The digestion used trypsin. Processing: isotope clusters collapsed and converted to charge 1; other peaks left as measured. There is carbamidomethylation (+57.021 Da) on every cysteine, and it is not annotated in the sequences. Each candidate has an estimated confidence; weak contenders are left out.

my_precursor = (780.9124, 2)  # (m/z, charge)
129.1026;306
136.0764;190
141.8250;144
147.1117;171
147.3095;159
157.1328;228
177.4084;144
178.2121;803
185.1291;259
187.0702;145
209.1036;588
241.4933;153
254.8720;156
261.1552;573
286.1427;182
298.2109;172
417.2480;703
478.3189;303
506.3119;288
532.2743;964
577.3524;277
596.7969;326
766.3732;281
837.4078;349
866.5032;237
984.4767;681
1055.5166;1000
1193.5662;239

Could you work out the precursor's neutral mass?
The value is 1559.810 Da, the product of (m/z − 1.00728) and 2.

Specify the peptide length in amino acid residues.
It contains 16 residues.

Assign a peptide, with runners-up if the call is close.
ALLAHAFAAYN(deam)GVGGK, 0.99

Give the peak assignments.
129.1026 (y1-H2O), 136.0764 (imm Y), 147.1117 (y1), 157.1328 (a2), 185.1291 (b2), 209.1036 (internal-AH), 261.1552 (y3), 298.2109 (b3), 417.2480 (y5), 506.3119 (b5), 532.2743 (y6), 577.3524 (b6), 596.7969 (y12++), 766.3732 (y8), 837.4078 (y9), 866.5032 (b9), 984.4767 (y10), 1055.5166 (y11)

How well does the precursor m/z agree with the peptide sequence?
Since the calculated m/z is 780.9121, the error works out to +0.4 ppm.

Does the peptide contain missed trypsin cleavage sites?
There are none.